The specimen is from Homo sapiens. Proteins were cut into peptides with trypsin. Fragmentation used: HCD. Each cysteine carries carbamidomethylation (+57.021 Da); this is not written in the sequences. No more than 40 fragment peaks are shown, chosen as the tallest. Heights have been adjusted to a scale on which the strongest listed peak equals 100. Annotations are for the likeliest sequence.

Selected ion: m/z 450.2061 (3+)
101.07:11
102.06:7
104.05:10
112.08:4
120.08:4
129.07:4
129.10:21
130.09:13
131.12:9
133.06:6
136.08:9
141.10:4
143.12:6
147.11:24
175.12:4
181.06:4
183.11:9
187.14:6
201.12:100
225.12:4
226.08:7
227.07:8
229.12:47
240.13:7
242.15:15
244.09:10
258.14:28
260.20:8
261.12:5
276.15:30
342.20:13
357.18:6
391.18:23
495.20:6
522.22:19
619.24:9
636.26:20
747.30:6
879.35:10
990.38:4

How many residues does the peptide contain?
Number of residues: 11.

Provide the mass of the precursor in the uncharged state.
It comes to 1347.596 Da, via (m/z − 1.00728) × 3.

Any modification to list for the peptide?
None.

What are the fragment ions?
201.12 a2 | 229.12 b2 | 276.15 y2 | 258.14 y2-H2O | 147.11 y1 | 391.18 y3 | 129.10 y1-H2O | 636.26 y5 | 522.22 y4 | 242.15 internal IQ | 342.20 b3 | 130.09 y1-NH3 | 101.07 imm. Q | 104.05 imm. M | 244.09 internal QD | 879.35 y7 | 619.24 y5-NH3 | 102.06 imm. E | 357.18 internal IQD | 747.30 y6-NH3 | 495.20 y8-H2O++ | 990.38 y8-NH3

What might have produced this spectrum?
DLIQDQNMDEK (99%)

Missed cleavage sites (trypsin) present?
Zero.

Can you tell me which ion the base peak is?
Identity of m/z 201.12: a2 - the first 2 residues (DL), charge 1+, minus CO.

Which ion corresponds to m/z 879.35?
m/z 879.35 is labelled y7, which refers to the last 7 residues (DQNMDEK), charge 1+.

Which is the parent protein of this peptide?
Pinin (PNN, Q9H307), residues 127 to 137.